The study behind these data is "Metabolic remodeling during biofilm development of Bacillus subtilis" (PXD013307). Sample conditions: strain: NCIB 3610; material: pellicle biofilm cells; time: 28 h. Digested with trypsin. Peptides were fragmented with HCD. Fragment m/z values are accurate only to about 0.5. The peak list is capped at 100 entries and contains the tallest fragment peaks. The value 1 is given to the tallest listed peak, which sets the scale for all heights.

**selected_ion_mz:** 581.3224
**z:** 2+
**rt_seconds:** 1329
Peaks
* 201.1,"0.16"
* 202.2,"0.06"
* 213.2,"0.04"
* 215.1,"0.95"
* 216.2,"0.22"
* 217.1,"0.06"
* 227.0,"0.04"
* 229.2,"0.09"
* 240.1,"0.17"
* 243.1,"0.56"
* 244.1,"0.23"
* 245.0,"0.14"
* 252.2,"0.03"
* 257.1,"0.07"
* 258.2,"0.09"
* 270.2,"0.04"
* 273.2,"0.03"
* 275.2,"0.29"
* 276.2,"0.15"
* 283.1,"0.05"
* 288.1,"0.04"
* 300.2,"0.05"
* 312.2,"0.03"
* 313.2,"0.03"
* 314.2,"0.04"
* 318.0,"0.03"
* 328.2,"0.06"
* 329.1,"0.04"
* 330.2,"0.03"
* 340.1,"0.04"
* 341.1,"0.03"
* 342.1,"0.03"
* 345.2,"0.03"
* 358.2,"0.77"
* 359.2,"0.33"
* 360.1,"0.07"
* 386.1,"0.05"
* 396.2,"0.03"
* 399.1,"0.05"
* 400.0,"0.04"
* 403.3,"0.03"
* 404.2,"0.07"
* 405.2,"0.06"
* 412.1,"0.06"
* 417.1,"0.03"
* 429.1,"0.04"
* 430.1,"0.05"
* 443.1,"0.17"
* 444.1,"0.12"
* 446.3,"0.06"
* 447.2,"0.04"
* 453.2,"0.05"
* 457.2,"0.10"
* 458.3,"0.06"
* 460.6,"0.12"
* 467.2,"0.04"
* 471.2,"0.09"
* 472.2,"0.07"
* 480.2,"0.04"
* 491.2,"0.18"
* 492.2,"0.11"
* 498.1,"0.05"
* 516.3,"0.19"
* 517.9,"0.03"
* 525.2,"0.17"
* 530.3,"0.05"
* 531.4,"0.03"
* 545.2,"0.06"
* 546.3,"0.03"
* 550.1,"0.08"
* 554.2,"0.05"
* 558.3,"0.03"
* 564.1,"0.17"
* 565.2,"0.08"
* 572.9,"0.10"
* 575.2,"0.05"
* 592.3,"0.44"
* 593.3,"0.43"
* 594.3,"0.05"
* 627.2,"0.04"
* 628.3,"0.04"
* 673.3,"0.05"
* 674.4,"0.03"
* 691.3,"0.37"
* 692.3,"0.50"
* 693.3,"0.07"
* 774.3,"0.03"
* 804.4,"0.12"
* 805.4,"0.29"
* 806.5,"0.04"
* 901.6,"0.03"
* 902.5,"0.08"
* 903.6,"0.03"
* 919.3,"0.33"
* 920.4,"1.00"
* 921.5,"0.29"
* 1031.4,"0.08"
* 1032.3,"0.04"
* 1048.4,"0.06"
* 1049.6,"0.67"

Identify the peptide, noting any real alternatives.
1. IEDIVTSEKK (confidence 0.99)

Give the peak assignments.
y2 = 275.2, y3 = 404.2, y4 = 491.2, y5 = 592.3, y6 = 691.3, y7 = 804.4, y8 = 919.3, b2 = 243.1, b3 = 358.2, b4 = 471.2, y2-H2O = 257.1, y2-NH3 = 258.2, y8-H2O = 901.6, b3-H2O = 340.1, b4-H2O = 453.2, a2 = 215.1, a4 = 443.1